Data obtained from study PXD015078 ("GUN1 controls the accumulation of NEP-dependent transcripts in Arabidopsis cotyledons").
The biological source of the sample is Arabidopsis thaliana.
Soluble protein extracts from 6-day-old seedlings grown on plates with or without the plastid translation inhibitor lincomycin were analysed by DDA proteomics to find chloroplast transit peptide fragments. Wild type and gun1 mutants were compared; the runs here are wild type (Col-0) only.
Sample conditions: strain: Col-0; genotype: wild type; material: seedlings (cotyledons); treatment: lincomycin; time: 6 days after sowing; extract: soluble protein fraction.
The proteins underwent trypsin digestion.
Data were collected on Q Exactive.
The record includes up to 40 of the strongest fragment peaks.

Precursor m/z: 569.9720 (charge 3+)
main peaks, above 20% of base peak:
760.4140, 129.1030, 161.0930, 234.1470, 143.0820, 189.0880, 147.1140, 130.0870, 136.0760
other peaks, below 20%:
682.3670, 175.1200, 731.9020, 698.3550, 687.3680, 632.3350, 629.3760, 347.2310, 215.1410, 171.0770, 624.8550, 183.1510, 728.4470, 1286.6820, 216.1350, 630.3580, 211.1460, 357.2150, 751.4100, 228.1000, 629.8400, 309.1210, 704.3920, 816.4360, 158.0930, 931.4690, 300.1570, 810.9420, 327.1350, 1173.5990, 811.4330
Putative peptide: STGVDRPYKDELLSK, 99%
Mass error: +6.0 ppm
Intensity explained: 68%
Fragment assignments: {"y1-H2O": 129.1030, "y1-NH3": 130.0870, "imm Y": 136.0760, "y1": 147.1140, "a2": 161.0930, "b2-H2O": 171.0770, "b2": 189.0880, "y2-H2O": 216.1350, "b3-H2O": 228.1000, "y2": 234.1470, "y3": 347.2310, "y10²⁺": 624.8550, "y11²⁺": 682.3670, "y6-NH3": 687.3680, "y6": 704.3920, "y12²⁺": 731.9020, "y13-H2O²⁺": 751.4100, "y13²⁺": 760.4140, "y14²⁺": 810.9420}